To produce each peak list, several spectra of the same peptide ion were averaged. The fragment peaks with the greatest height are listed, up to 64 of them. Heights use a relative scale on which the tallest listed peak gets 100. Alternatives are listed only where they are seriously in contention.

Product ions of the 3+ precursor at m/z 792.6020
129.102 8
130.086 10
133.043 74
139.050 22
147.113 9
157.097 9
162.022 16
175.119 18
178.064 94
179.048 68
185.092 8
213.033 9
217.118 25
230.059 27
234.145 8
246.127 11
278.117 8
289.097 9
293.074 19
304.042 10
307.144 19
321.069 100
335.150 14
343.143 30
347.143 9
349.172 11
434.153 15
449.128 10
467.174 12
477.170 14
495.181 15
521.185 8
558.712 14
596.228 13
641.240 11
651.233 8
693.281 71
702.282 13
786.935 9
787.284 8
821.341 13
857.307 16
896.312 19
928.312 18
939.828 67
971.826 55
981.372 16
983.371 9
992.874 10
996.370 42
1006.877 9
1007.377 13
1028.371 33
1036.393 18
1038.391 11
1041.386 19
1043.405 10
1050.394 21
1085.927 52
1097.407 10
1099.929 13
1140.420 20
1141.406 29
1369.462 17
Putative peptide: C[Carbamidomethyl]C[Carbamidomethyl]ISSC[Carbamidomethyl]C[Carbamidomethyl]RPSC[Carbamidomethyl]C[Carbamidomethyl]M[Oxidation]SSC[Carbamidomethyl]C[Carbamidomethyl]K
Posterior probability: 90%
Alternatives: none in contention
Share of listed intensity explained: 35% | Cleavages seen: 7 of 17 | Protein match: Keratin-associated protein 4-7 (KRTAP4-7, Q9BYR0) | Protein positions: 79-96 | Protein's organism: Homo sapiens | Order not fixed by the main ion series: S5-M13
Peak annotations:
y1-H2O: 129.102
y1-NH3: 130.086
a1: 133.043
y1: 147.113
a2: 293.074
y2: 307.144
b2: 321.069
b3: 434.153
y3: 467.174
internal C[Carbamidomethyl]C[Carbamidomethyl]R: 477.170
b4: 521.185
y5: 641.240
y15-CH4SO++: 939.828
y15++: 971.826
y16-CH4SO++: 996.370
y16++: 1028.371

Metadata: Sample species: Homo sapiens. Dissociation method: HCD.